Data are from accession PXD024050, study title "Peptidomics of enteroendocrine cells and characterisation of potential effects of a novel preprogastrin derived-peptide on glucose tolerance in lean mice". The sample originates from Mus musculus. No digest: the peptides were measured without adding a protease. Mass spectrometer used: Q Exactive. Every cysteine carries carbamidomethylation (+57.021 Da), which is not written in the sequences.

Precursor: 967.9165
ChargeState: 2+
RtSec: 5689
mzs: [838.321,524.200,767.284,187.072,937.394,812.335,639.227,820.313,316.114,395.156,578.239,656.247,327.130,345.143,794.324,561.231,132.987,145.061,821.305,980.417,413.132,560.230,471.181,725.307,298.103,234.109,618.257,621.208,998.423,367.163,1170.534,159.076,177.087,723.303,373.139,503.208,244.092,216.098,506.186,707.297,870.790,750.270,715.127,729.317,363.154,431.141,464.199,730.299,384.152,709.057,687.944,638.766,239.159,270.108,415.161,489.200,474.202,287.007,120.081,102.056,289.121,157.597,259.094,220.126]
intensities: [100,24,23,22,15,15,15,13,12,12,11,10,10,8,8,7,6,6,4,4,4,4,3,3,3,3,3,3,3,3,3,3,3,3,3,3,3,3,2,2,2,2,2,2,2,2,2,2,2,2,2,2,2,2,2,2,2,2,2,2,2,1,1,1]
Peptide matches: {"[-17.0265]-QPGEEDQAVSVSFGGTEGSA": "99%"}
Theoretical neutral mass: 1933.8177 Da
Precursor mass error: +0.4 ppm
Explained intensity: 80%
Cleavages seen: 13 of 19
Precursor neutral mass: 1933.818 Da
Residues whose order the peaks leave open: Q1-E4, S10-V11, S19-A20
Labelled peaks:
102.056	Imm-E
120.081	Imm-F
145.061	int GS
159.076	y2-H2O
177.087	y2
187.072	int GE
216.098	y3-H2O
234.109	y3
244.092	int DQ
259.094	int EE
298.103	int GEE-H2O
316.114	int GEE
345.143	y4-H2O
363.154	y4
367.163	a4
395.156	b4
431.141	int GEED
464.199	y5
503.208	y6-H2O
506.186	b5-H2O
524.200	b5
560.230	y7-H2O
578.239	y7
621.208	b6-H2O
639.227	b6
656.247	int PGEEDQ
707.297	y8-H2O
725.307	y8
767.284	b7
794.324	y9-H2O
812.335	y9
820.313	b8-H2O
838.321	b8
937.394	b9